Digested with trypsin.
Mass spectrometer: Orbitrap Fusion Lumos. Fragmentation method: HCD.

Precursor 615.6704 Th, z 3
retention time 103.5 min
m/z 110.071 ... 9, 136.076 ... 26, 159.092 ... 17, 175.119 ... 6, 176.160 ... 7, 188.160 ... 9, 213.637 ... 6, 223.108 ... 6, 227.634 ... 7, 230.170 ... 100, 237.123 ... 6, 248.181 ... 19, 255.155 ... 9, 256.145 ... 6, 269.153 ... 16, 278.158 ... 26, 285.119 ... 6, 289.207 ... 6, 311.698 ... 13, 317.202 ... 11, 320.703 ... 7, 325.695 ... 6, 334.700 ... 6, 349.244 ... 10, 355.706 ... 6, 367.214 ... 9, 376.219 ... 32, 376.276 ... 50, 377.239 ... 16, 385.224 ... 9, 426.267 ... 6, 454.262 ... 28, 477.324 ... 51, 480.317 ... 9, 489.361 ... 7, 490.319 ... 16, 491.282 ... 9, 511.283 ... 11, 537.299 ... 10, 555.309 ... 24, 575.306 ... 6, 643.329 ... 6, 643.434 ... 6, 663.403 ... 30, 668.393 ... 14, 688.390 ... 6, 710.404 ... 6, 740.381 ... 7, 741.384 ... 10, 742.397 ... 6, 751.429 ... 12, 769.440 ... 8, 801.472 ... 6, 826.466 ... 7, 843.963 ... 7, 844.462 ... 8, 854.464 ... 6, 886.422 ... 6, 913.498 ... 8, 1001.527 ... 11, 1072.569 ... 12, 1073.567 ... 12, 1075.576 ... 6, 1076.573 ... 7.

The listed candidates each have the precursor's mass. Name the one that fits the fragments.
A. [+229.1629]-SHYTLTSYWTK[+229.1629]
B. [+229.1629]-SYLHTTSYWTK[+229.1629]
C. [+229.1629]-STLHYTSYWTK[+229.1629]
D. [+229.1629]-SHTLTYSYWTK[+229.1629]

[+229.1629]-SHTLTYSYWTK[+229.1629], choice D.

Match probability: 99%
Fragment annotation: 110.07 -> imm(H), 136.08 -> imm(Y), 159.09 -> imm(W), 227.63 -> b2²⁺, 230.17 -> whole tag, 269.15 -> b3-H2O²⁺, 278.16 -> b3²⁺, 289.21 -> a1, 317.20 -> b1, 325.70 -> b4-H2O²⁺, 334.70 -> b4²⁺, 376.22 -> b5-H2O²⁺, 376.28 -> y1, 385.22 -> b5²⁺, 426.27 -> a2, 454.26 -> b2, 477.32 -> y2, 537.30 -> b3-H2O, 555.31 -> b3, 663.40 -> y3, 668.39 -> b4, 751.43 -> b5-H2O, 769.44 -> b5, 826.47 -> y4, 913.50 -> y5, 1001.53 -> b7-H2O